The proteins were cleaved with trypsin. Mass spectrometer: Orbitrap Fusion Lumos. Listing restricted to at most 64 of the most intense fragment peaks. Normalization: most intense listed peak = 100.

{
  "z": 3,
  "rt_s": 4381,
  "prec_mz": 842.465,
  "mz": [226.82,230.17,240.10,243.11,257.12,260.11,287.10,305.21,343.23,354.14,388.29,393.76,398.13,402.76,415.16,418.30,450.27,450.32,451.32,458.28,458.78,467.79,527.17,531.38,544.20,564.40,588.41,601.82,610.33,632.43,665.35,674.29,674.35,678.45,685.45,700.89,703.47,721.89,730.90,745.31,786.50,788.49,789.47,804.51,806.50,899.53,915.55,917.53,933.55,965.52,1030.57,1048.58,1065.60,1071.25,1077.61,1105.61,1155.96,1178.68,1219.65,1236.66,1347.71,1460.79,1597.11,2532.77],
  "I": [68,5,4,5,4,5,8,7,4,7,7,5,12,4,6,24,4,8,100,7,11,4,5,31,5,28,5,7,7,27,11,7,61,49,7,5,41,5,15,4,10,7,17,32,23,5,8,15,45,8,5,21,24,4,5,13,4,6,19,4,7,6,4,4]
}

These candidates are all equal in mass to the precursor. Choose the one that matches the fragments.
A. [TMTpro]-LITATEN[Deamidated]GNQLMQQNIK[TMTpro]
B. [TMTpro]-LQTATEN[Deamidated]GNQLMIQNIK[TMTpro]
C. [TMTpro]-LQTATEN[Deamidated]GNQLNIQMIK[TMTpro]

[TMTpro]-LITATEN[Deamidated]GNQLMQQNIK[TMTpro], choice A. The counts of b and y ions that match are 18 for A, 5 for B and 3 for C.

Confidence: confident, 99%
Fragment ions:
y1: 451.32
y3: 678.45
b6: 933.55
b4: 703.47
b5: 804.51
b2: 531.38
y2: 564.40
b3: 632.43
b1: 418.30
y6: 1065.60
y4: 806.50
b7: 1048.58
b9: 1219.65
y4-17: 789.47
y5-17: 917.53
y10-17^2+: 730.90
b8: 1105.61
b5-18: 786.50
b6-18: 915.55
internal N[Deamidated]GN: 287.10
b10: 1347.71
whole tag: 305.21
y4-18: 788.49
b4-18: 685.45
b11: 1460.79
y7: 1178.68
internal N[Deamidated]GNQ: 415.16
internal MQ: 260.11
internal NQ: 243.11
b7-18: 1030.57
a8: 1077.61
internal QQ: 257.12
y5^2+: 467.79